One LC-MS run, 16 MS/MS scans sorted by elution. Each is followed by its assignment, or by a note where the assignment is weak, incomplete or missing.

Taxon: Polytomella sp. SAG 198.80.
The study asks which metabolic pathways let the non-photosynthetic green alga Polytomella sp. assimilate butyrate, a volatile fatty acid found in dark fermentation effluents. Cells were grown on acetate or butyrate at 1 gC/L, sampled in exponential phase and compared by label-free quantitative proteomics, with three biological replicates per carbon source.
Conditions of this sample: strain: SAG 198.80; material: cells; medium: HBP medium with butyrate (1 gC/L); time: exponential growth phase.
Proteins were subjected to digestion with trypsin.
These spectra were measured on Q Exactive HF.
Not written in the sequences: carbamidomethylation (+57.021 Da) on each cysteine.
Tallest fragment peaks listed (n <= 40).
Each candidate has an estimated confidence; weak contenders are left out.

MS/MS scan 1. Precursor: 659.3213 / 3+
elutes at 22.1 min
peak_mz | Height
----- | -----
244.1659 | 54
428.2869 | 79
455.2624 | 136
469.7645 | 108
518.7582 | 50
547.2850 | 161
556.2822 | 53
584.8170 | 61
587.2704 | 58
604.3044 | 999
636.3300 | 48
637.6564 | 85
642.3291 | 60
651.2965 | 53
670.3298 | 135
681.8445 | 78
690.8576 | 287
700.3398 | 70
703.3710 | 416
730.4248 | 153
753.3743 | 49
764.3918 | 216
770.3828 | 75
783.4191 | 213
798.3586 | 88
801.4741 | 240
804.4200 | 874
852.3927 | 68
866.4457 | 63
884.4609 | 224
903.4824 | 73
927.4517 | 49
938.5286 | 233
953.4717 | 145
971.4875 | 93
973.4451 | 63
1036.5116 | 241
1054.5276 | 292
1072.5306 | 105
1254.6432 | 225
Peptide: DGM[+15.9949]KFPDMVHAFKPNPK as its M+1 isotope
Estimated confidence: very high
Runners-up: -
Matched intensity: 22%
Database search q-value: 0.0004
Order not shown by the fragments: D1-K4, M8-V9, H10-A11, F12-K13, P14-N15, P16-K17
Peak annotations:
244.1659 → y(2)
455.2624 → y(4)
469.7645 → y(8) 2+
584.8170 → y(10) 2+
637.6564 → prec-CH4SO 3+
642.3291 → y(11) 2+
651.2965 → internal PDMVHA
690.8576 → y(12) 2+
730.4248 → y(6)
764.3918 → y(13) 2+
938.5286 → y(8)
973.4451 → b(9)-CH4SO

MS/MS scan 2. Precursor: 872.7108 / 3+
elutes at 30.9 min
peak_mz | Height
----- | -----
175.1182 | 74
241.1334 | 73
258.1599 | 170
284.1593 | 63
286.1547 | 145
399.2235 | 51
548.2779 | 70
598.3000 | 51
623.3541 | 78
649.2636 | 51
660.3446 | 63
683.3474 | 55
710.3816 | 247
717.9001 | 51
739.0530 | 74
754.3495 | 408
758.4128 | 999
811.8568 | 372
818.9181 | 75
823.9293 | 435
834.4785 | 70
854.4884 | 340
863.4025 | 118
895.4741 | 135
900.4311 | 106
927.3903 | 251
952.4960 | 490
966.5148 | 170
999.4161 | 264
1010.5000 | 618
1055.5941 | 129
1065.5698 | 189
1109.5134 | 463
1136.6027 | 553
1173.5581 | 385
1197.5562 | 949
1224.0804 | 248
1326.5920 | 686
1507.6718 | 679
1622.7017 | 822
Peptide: WVVSM[+15.9949]GSCAN[+0.9840]GGGYYHYSYSVVR
Estimated confidence: high
Runners-up: -
Matched intensity: 40%
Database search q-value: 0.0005
Order not shown by the fragments: W1-V2, V3-M5, G6-S7, C8-A9, G11-Y14, H16-Y17, Y19-V22
Peak annotations:
175.1182 → y(1)
258.1599 → a(2)
286.1547 → b(2)
623.3541 → y(5)
710.3816 → y(6)
754.3495 → y(13) 2+
811.8568 → y(14) 2+
927.3903 → y(16) 2+
999.4161 → y(18) 2+
1010.5000 → y(8)
1173.5581 → y(9)
1507.6718 → y(13)
1622.7017 → y(14)

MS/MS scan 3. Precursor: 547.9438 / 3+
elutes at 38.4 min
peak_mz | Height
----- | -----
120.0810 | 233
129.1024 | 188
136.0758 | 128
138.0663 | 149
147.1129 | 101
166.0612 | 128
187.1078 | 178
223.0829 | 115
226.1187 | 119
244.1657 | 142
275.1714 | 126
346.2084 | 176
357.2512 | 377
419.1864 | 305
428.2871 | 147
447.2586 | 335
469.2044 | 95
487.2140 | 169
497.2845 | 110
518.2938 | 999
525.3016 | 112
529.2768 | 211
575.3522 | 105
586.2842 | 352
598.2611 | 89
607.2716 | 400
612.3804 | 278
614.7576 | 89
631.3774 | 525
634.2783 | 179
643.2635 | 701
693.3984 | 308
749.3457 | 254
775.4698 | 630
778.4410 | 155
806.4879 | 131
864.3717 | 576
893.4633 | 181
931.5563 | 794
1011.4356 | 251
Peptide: NN[+0.9840]KEVYDFLATAGAK
Estimated confidence: low
Runners-up: N[+0.9840]NKEVYDFLATAGAK (low)
Peak annotations under the best match:
120.0810 → imm. F
129.1024 → y(1)-H2O
136.0758 → imm. Y
147.1129 → y(1)
275.1714 → y(3)
346.2084 → y(4)
447.2586 → y(5)
469.2044 → b(4)-H2O
487.2140 → b(4)
518.2938 → y(6)
586.2842 → b(5)
631.3774 → y(7)
749.3457 → b(6)
778.4410 → y(8)
864.3717 → b(7)
1011.4356 → b(8)

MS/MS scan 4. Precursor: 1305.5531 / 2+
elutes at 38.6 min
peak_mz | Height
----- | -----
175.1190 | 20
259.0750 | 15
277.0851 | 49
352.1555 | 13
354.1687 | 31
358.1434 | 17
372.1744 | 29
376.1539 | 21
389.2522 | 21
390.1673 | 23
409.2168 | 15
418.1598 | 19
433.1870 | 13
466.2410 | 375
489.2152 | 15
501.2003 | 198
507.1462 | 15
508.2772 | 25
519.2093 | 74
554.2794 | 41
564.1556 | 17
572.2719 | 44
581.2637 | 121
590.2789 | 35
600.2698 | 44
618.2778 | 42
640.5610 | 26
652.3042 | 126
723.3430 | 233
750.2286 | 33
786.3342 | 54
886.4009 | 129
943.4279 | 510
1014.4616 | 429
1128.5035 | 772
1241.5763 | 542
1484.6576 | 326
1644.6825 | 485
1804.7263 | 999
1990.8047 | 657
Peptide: ELEM[+15.9949]VWCCNELNAGYAADGYAR as its M+2 isotope
Estimated confidence: very high
Runners-up: -
Matched intensity: 97%
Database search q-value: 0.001
Order not shown by the fragments: E1-E3, N9-E10, Y20-A21
Peak annotations:
175.1190 → y(1)
259.0750 → internal EM[+15.9949]-H2O
277.0851 → internal EM[+15.9949]
354.1687 → b(3)-H2O
358.1434 → internal EM[+15.9949]V-H2O
372.1744 → b(3)
376.1539 → internal EM[+15.9949]V
390.1673 → internal LEM[+15.9949]
409.2168 → y(3)
433.1870 → internal M[+15.9949]VW
466.2410 → y(4)
501.2003 → b(4)-H2O
507.1462 → internal WCC
519.2093 → b(4)
554.2794 → b(5)-CH4SO
564.1556 → internal CCNE
581.2637 → y(5)
590.2789 → a(5)
600.2698 → b(5)-H2O
618.2778 → b(5)
652.3042 → y(6)
723.3430 → y(7)
786.3342 → b(6)-H2O
886.4009 → y(8)
943.4279 → y(9)
1014.4616 → y(10)
1128.5035 → y(11)
1241.5763 → y(12)
1484.6576 → y(14)
1644.6825 → y(15)
1804.7263 → y(16)
1990.8047 → y(17)

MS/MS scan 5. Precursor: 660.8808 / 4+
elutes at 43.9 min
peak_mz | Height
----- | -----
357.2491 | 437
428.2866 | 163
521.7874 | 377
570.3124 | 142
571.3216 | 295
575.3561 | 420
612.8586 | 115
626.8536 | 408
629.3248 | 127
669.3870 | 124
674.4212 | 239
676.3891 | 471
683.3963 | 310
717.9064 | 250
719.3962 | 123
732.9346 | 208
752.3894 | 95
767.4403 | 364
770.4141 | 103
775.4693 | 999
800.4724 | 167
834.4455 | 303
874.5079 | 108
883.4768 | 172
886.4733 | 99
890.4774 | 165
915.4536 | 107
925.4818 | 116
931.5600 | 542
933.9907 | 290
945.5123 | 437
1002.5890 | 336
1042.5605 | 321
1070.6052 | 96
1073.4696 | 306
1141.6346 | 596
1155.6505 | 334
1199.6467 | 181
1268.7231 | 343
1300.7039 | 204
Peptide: not identified

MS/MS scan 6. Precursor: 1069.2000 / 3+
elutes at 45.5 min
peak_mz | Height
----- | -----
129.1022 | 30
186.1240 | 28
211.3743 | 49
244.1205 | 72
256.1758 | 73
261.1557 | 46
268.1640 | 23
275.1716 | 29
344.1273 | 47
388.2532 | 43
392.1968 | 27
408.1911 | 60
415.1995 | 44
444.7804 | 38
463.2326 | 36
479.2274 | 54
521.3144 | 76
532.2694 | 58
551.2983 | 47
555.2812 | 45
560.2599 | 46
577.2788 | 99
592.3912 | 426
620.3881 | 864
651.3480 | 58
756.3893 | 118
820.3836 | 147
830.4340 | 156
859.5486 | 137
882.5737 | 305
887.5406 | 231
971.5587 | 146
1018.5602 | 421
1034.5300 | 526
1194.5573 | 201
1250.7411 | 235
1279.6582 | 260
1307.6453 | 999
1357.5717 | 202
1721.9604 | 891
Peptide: RVPPAVPGIM[+15.9949]FLSGGQSEMEATLNLNSMNK as its M+1 isotope
Estimated confidence: low
Runners-up: RVPPAVPGIMFLSGGQSEM[+15.9949]EATLNLNSMNK as its M+1 isotope (low)
Peak annotations under the best match:
129.1022 → y(1)-H2O
256.1758 → b(2)
261.1557 → y(2)
268.1640 → internal PAV
392.1968 → y(3)
408.1911 → internal IM[+15.9949]F
415.1995 → internal PGIM[+15.9949]
479.2274 → y(4)
521.3144 → b(5)
592.3912 → a(6)
620.3881 → b(6)
859.5486 → a(9)
887.5406 → b(9)
1034.5300 → y(9)

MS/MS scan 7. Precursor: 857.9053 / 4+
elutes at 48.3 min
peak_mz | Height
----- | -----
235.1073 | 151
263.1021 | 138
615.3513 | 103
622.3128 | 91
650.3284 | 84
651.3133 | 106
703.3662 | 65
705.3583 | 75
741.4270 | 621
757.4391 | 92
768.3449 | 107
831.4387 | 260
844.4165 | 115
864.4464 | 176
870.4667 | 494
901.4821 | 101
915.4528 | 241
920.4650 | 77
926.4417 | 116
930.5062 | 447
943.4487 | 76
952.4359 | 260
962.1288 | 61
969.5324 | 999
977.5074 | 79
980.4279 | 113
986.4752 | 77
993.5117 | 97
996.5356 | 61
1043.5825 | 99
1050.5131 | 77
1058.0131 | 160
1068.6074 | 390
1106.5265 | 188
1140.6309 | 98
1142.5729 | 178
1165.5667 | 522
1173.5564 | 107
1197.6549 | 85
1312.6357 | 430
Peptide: DFVPSPTFNNGHPDPNLTYAHELVDIM[+15.9949]WGK as its M+1 isotope
Estimated confidence: very low
Runners-up: DFVPSPTFNN[+0.9840]GHPDPNLTYAHELVDIM[+15.9949]WGK (very low); DFVPSPTFN[+0.9840]NGHPDPNLTYAHELVDIM[+15.9949]WGK (very low)
Peak annotations under the best match:
235.1073 → a(2)
263.1021 → b(2)
622.3128 → y(10) 2+
650.3284 → y(5)
943.4487 → y(16)-NH3 2+
977.5074 → y(8)
1058.0131 → y(18) 2+

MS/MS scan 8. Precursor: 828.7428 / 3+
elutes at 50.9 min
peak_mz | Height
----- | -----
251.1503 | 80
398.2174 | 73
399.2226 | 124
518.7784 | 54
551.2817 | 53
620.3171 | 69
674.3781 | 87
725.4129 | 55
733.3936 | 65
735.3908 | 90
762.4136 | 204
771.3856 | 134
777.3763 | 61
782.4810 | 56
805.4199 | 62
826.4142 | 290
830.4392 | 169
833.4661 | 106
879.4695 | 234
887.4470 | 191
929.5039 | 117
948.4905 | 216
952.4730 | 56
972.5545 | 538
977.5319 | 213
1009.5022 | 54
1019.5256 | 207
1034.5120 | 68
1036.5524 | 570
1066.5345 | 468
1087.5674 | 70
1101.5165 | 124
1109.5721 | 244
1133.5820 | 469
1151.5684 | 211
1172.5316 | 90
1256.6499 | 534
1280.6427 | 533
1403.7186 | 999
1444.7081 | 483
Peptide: EKLVDTN[+0.9840]GAGDAFVGGFMSQLAAGK
Estimated confidence: moderate
Runners-up: -
Peak annotations:
674.3781 → y(7)
805.4199 → y(8)
952.4730 → y(9)
1009.5022 → y(10)
1066.5345 → y(11)
1101.5165 → b(11)
1172.5316 → b(12)

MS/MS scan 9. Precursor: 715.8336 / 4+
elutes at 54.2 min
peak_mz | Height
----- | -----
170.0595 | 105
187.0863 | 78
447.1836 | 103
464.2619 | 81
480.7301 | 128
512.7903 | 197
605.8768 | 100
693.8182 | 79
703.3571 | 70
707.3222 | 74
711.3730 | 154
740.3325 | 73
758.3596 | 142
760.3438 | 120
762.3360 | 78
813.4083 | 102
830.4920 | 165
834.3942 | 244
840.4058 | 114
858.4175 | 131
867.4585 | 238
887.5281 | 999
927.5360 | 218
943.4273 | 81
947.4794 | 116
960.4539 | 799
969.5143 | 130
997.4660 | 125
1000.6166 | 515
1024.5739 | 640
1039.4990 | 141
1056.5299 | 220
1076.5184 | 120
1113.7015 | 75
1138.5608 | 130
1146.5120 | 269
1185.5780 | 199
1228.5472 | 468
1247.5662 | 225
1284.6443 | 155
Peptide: GLSYAPYADLVWFETGEPNMDEARK as its M+1 isotope
Estimated confidence: low
Runners-up: -
Peak annotations:
480.7301 → y(8) 2+
762.3360 → y(13) 2+
943.4273 → y(8)-NH3
960.4539 → y(8)
1146.5120 → y(10)
1247.5662 → y(11)

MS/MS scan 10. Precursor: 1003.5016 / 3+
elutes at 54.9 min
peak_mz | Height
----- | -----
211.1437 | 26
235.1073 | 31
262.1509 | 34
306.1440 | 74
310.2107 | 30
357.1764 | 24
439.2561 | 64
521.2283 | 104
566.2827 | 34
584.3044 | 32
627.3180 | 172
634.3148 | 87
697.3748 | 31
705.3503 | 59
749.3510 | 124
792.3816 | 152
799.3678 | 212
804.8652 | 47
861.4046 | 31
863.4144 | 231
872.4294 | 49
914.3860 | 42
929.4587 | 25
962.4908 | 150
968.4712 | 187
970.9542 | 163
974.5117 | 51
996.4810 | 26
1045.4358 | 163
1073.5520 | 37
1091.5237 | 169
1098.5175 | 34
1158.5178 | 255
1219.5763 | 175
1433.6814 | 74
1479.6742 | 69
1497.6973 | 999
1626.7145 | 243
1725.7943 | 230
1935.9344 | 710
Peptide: YAAIAQN[+0.9840]AGLVPIVEPEILMDGDHSIDR
Estimated confidence: moderate
Runners-up: YAAIAQ[+0.9840]NAGLVPIVEPEILMDGDHSIDR (very low)
Peak annotations under the best match:
211.1437 → internal PI
235.1073 → b(2)
306.1440 → b(3)
310.2107 → internal LVP
357.1764 → internal N[+0.9840]AGL
439.2561 → internal PIVE
627.3180 → y(5)
749.3510 → y(13) 2+
799.3678 → y(7)
804.8652 → y(14)-H2O 2+
861.4046 → b(9)
863.4144 → y(15) 2+
914.3860 → y(8)
968.4712 → y(17) 2+
1045.4358 → y(9)
1073.5520 → b(11)
1158.5178 → y(10)
1479.6742 → y(13)-H2O
1497.6973 → y(13)
1626.7145 → y(14)
1725.7943 → y(15)
1935.9344 → y(17)

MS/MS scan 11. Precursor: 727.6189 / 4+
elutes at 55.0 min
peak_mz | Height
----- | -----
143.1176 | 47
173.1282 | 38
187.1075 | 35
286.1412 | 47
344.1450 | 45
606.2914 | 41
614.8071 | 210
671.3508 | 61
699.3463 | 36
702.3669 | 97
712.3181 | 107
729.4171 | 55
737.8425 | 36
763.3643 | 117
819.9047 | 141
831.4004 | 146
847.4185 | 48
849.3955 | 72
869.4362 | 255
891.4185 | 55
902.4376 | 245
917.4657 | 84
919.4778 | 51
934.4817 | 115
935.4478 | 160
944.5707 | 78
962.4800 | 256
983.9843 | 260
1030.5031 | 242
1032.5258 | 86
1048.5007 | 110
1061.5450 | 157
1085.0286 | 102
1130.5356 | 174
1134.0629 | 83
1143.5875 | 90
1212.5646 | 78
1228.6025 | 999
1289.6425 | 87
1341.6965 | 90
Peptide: no confident match

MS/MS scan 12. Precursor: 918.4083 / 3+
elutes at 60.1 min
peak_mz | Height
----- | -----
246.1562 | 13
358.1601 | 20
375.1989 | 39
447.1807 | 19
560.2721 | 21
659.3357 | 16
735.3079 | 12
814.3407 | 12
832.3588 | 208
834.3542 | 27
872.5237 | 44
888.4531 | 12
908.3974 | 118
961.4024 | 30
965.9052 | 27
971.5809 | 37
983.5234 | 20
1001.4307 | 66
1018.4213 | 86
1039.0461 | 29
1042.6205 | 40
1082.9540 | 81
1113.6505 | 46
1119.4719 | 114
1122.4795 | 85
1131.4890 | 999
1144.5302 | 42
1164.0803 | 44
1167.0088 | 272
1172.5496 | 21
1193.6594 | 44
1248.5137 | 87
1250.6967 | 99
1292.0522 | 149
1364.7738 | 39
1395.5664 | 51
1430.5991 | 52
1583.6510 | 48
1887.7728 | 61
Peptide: GLSYAPYADLVWFETGEPNMDEAR plus a sodium ion in place of a proton (+21.982 Da), site not determined
Estimated confidence: high
Runners-up: -
Peak annotations:
246.1562 → y(2)
375.1989 → y(3)
735.3079 → y(6)
814.3407 → y(7)-H2O
832.3588 → y(7)
961.4024 → y(8)
965.9052 → y(16) 2+
1001.4307 → y(17) 2+
1018.4213 → y(9)
1082.9540 → y(18) 2+
1119.4719 → y(10)
1122.4795 → y(19)-H2O 2+
1131.4890 → y(19) 2+
1167.0088 → y(20) 2+
1172.5496 → b(11)
1248.5137 → y(11)
1292.0522 → y(22) 2+
1395.5664 → y(12)

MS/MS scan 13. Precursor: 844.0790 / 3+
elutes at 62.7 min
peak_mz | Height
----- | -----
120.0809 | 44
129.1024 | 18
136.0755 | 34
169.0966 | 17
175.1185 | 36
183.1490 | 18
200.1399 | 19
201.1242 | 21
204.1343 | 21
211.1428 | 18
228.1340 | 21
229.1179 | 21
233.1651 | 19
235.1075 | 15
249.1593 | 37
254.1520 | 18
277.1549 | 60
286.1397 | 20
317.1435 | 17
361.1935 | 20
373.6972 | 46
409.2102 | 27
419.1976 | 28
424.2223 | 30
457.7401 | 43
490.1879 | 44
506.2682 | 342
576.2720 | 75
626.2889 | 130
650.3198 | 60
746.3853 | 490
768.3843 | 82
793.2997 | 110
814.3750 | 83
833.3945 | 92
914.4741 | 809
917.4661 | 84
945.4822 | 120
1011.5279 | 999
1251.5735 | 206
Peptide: LGVEDLVHFDFMDPPAPETLMR as its M+1 isotope
Estimated confidence: low
Runners-up: -
Peak annotations:
120.0809 → imm. F
169.0966 → internal PA
175.1185 → y(1)
201.1242 → internal VE-CO
229.1179 → internal VE
286.1397 → internal GVE
373.6972 → y(6) 2+
409.2102 → y(7) 2+
457.7401 → y(8) 2+
506.2682 → y(9) 2+
746.3853 → y(6)
914.4741 → y(8)
1011.5279 → y(9)

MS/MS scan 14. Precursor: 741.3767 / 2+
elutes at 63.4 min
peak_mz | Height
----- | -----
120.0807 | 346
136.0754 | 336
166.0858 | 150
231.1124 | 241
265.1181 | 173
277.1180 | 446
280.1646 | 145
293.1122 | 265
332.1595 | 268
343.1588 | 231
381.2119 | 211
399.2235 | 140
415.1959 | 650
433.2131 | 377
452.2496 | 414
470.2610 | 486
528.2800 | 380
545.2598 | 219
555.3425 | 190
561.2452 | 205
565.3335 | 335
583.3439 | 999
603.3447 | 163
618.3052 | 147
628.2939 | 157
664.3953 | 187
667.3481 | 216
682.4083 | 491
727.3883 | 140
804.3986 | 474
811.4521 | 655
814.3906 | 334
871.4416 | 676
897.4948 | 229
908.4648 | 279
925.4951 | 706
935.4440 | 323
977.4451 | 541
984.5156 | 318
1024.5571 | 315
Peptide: PSITALVENVYEF
Estimated confidence: very high
Runners-up: -
Matched intensity: 56%
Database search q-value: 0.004
Order not shown by the fragments: P1-T4, Y11-E12
Peak annotations:
120.0807 → imm. F
136.0754 → imm. Y
166.0858 → y(1)
265.1181 → internal YE-CO
277.1180 → y(2)-H2O
280.1646 → b(3)-H2O
293.1122 → internal YE
343.1588 → internal VEN
381.2119 → b(4)-H2O
399.2235 → b(4)
452.2496 → b(5)-H2O
470.2610 → b(5)
565.3335 → b(6)-H2O
583.3439 → b(6)
664.3953 → b(7)-H2O
682.4083 → b(7)
811.4521 → b(8)
897.4948 → a(9)
908.4648 → b(9)-NH3
925.4951 → b(9)
1024.5571 → b(10)

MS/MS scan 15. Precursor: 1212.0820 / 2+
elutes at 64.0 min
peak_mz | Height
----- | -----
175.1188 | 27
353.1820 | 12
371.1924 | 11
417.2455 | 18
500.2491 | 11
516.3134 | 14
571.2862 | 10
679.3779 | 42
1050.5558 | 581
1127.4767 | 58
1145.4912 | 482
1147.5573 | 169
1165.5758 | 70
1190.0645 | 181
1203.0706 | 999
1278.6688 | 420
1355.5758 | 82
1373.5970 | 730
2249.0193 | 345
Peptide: EVAAFAQFGSDLDAATQYVLER and a sodium ion in place of a proton (+21.982 Da), position not fixed by the fragments
Estimated confidence: low
Runners-up: -
Peak annotations:
175.1188 → y(1)
353.1820 → b(4)-H2O
371.1924 → b(4)
417.2455 → y(3)
500.2491 → b(5)-H2O
516.3134 → y(4)
571.2862 → b(6)-H2O
679.3779 → y(5)
1050.5558 → y(9)
1127.4767 → b(11)-H2O
1145.4912 → b(11)
1147.5573 → y(21) 2+
1165.5758 → y(10)
1203.0706 → prec-H2O 2+
1278.6688 → y(11)
1355.5758 → b(13)-H2O
1373.5970 → b(13)
2249.0193 → b(21)

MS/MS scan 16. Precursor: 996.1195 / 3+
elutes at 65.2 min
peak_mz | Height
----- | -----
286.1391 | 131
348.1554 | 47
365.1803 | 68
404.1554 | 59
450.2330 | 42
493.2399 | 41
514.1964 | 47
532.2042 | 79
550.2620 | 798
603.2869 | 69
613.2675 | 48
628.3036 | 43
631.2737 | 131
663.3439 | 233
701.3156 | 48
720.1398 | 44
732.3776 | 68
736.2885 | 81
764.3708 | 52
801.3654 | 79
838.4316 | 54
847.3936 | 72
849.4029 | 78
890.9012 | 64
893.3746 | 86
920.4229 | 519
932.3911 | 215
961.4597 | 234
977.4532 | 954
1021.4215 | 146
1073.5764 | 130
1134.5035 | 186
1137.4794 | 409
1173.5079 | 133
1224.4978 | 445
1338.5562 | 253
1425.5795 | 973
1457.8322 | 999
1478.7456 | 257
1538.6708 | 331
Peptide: DGIMDVFDQIGGTVLSNSCGPCIGQW[+31.9898]K
Estimated confidence: high
Runners-up: -
Matched intensity: 70%
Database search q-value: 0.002
Order not shown by the fragments: D1-I3, M4-D5, F7-D8, G11-V14, P21-C22, W26-K27
Peak annotations:
286.1391 → b(3)
348.1554 → y(2)-NH3
365.1803 → y(2)
404.1554 → internal GQW[+31.9898]
493.2399 → y(3)
514.1964 → b(5)-H2O
532.2042 → b(5)
550.2620 → y(4)
613.2675 → b(6)-H2O
631.2737 → b(6)
663.3439 → y(5)
893.3746 → b(8)
920.4229 → y(7)
977.4532 → y(8)
1021.4215 → b(9)
1134.5035 → b(10)
1137.4794 → y(9)
1173.5079 → b(11)-H2O
1224.4978 → y(10)
1338.5562 → y(11)
1425.5795 → y(12)
1538.6708 → y(13)